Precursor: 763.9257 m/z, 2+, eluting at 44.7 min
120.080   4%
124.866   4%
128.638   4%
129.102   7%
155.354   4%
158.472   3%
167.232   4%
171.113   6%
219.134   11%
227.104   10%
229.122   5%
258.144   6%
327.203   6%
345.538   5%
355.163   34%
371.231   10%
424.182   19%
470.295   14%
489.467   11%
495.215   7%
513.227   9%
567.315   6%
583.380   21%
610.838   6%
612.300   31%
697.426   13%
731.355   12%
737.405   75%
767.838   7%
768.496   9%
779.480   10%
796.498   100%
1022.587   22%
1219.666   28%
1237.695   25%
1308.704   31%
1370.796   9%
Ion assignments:
219.13: y(2) +VT
731.36: y(7)
258.14: b(2) +KE
371.23: b(3) +I
470.30: b(4) +V
583.38: b(5) +I
697.43: b(6) +N
796.50: b(7) +V
1022.59: b(9) +PE
1237.70: b(11) +QS
1308.70: b(12) +A
779.48: b(7)-17
567.32: b(10)-17^2
1219.67: b(11)-18
610.84: b(11)-17^2
768.50: a(7)
171.11: internal-AV
227.10: internal-PE
327.20: internal-VIN
355.16: internal-PEQ
513.23: internal-PEQSA
612.30: internal-PEQSAV
Candidates: {"KEIVINVPEQSAVT": 0.99}
PTMs: none
Molecular formula: C67H115N17O23
Theoretical neutral mass: 1525.8352 Da
Mass error: +1.1 ppm
Cleavages seen: 9 of 13
Source protein: Stomatin-like protein 2, mitochondrial (STOML2, Q9UJZ1)
Residues: 80-93
Measured neutral mass: 1525.837 Da

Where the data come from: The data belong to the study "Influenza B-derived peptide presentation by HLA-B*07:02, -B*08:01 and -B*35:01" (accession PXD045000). The sample is from Homo sapiens. Experimental condition: strain: C1R.B*07:02; material: B-lymphoblastoid cells; genotype: transfected with HLA-B*07:02; treatment: uninfected; extract: HLA class I peptides immunopurified with W6/32 antibody; fraction: pool 5. The experiment did not involve protease digestion of the sample. Instrument = Q Exactive.